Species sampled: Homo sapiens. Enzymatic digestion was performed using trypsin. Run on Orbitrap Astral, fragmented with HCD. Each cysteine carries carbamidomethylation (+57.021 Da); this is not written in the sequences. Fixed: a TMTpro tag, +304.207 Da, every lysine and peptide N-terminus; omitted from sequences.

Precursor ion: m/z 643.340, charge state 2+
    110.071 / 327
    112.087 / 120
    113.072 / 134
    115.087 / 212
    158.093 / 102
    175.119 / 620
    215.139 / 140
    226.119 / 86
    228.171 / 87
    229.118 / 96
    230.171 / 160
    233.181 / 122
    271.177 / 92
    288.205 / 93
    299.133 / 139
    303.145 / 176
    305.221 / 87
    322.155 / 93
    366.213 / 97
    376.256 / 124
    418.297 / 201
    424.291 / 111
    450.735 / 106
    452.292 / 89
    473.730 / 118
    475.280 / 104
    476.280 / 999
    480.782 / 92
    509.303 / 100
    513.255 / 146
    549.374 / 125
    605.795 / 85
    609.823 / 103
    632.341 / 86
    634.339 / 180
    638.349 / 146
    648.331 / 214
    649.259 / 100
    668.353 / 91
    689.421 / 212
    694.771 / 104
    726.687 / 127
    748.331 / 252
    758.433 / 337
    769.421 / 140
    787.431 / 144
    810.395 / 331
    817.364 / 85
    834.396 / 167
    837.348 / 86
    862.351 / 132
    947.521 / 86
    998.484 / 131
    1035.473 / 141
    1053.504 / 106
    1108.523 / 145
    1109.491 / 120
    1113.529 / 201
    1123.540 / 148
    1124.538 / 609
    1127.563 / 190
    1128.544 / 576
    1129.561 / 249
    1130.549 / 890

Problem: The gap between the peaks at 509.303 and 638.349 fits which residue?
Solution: Observed 129.046, residue mass 129.043, matched to glutamate (E).

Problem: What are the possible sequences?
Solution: FGEGDSTIR, probability 99%

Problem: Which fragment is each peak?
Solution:
imm. R-NH3 112.087
y1-NH3+ 158.093
y1+ 175.119
y2-NH3+ 271.177
y2+ 288.205
a1+ 424.291
y4+ 476.280
b2+ 509.303
precursor-H2O++ 634.339
b3+ 638.349
y6+ 648.331
b5+ 810.395
y8-NH3+ 817.364
y8+ 834.396
b7+ 998.484

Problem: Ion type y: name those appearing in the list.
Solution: y1, y2, y4, y6 and y8.

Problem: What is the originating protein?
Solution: MAM domain-containing glycosylphosphatidylinositol anchor protein 2 (MDGA2, Q7Z553), residues 723 to 731.

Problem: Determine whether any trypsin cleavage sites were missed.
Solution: Missed cleavages: none.

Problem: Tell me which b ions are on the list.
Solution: b2, b3, b5 and b7.